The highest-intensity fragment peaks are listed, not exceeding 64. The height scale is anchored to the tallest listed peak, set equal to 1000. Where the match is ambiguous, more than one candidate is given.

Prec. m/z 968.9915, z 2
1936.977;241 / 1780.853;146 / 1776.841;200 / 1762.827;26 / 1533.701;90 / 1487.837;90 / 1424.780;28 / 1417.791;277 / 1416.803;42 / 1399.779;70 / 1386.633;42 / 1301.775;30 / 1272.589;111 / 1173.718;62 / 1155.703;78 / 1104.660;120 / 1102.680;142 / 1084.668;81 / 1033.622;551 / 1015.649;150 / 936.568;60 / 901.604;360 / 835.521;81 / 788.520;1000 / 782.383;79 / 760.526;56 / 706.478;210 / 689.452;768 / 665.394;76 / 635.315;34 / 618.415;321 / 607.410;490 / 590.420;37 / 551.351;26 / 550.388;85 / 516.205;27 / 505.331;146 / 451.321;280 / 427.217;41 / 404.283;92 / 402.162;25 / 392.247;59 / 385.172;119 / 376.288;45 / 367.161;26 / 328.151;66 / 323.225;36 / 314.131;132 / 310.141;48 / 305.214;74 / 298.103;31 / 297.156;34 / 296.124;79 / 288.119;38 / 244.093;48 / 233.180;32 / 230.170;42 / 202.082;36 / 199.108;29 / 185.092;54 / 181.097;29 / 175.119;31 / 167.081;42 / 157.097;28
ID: [TMTpro]-VFNPYTEFPEFSR
Est. probability: 0.90
Other possibilities: n/a
Monoisotopic mass: 1935.9692 Da
Share of listed intensity explained: 12%
Bond coverage: 6 of 12
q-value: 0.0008
From protein: EF-hand domain family, member D1 (Efhd1, D4A9T5)
Residues: 78-90
Measured neutral mass: 1935.968 Da
Order not fixed by the main ion series: P4-E7, P9-S12
Interpreted peaks: prec at 1936.977, y10 at 1272.589, b1 at 404.283, y12 at 1533.701, y6 at 782.383, b3 at 665.394, cleaved tag at 305.214, a1 at 376.288, y11 at 1386.633, y5 at 635.315, y1 at 175.119, b2 at 551.351

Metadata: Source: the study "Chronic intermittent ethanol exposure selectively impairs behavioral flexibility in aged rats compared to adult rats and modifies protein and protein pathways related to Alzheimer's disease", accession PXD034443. Taxonomy: Rattus norvegicus. Recorded for this sample: material: hippocampus; time: aged (70 weeks old at start); tmt mix: ethanol gavage and water gavage rats; fraction: 6. Protease used: trypsin. Mass spectrometer used: Q Exactive HF.